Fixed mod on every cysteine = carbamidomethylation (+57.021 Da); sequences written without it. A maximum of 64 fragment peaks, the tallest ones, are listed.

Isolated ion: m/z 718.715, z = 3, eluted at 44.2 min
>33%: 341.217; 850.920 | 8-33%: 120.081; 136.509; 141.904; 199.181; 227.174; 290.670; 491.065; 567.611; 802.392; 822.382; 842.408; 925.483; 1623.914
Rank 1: ILNIPGTSFSQAHSEAVLNR
ID confidence: fairly confident
Mods: none
Monoisotopic mass: 2153.1229 Da
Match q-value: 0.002
Protein: Adducin-related protein 2 (add-2, Q20952)
Protein positions: 199-218
Organism: Caenorhabditis elegans
Neutral mass: 2153.123 Da
Peak labels:
120.081	F immonium
199.181	a2
227.174	b2
341.217	b3
802.392	y15++
842.408	y16-NH3++
850.920	y16++
925.483	y8

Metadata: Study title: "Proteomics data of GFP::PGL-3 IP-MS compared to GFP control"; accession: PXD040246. Taxon: Caenorhabditis elegans. Conditions of this sample: material: embryos; treatment: heat stress (26 °C); extract: GFP-Trap immunoprecipitation. Proteolysis: trypsin. Spectra were acquired by HCD fragmentation; the instrument was Orbitrap Exploris 480.